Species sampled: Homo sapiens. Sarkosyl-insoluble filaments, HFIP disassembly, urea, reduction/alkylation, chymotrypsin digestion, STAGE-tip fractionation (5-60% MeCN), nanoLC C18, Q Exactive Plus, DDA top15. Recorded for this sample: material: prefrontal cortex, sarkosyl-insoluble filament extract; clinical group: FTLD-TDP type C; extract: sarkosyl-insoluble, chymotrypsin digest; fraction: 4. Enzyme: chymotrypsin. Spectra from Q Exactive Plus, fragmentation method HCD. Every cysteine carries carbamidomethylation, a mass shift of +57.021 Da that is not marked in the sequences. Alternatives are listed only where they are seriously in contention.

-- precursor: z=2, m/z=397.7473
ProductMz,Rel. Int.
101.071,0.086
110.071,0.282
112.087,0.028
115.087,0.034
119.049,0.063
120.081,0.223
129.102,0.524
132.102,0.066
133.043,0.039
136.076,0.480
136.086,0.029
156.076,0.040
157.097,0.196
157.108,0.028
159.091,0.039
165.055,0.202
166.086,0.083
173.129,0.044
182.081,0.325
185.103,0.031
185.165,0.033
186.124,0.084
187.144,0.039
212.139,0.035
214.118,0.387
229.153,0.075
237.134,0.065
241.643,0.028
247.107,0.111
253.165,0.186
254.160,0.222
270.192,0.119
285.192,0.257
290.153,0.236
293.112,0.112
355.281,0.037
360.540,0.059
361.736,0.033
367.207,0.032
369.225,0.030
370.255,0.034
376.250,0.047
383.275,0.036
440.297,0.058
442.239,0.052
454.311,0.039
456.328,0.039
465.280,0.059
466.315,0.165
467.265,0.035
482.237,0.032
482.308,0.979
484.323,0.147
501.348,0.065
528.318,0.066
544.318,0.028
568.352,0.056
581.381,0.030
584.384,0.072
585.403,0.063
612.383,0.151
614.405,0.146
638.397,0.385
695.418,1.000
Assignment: VGGVPRPL [99%]
Monoisotopic mass: 793.4810 Da; Mass error: -1.2 ppm; Bond coverage: 6 of 7; Order taken from the database: P5-R6
Ions assigned: imm(R-NH3) 112.087, a2 129.102, y1 132.102, b2 157.097, a3 186.124, b3 214.118, y2 229.153, int(PR) 254.160, y4-NH3 465.280, y4 482.308, y5 581.381, y6 638.397, y7 695.418